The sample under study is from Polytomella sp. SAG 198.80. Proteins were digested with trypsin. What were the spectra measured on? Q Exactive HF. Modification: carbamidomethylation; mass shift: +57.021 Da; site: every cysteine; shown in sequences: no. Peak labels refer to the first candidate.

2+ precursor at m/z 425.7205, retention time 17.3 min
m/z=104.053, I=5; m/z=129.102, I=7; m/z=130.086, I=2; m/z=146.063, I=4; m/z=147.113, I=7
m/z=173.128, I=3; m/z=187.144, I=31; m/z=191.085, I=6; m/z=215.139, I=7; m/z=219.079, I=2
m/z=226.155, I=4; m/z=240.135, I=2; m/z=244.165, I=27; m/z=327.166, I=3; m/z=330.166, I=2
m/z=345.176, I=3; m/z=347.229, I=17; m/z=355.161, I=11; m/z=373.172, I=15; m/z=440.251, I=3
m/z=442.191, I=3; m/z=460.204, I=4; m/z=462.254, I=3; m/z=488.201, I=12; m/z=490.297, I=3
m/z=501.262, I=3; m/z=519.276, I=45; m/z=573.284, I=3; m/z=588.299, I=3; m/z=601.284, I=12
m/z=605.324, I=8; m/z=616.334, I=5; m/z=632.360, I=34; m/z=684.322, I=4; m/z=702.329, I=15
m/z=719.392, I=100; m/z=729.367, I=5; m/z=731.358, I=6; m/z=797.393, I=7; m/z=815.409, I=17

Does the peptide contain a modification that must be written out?
No modification to report.

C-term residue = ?
K = lysine.

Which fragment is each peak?
147.113 = y(1); 347.229 = y(3); 462.254 = y(4); 519.276 = y(5); 632.360 = y(6); 719.392 = y(7); 219.079 = b(2); 129.102 = y(1)-H2O; 130.086 = y(1)-NH3; 501.262 = y(5)-H2O; 191.085 = a(2); 373.172 = internal-SIGD; 104.053 = imm(M)

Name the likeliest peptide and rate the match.
MSIGDSLK
Confidence: confident, 99%
Alternative assignments: none close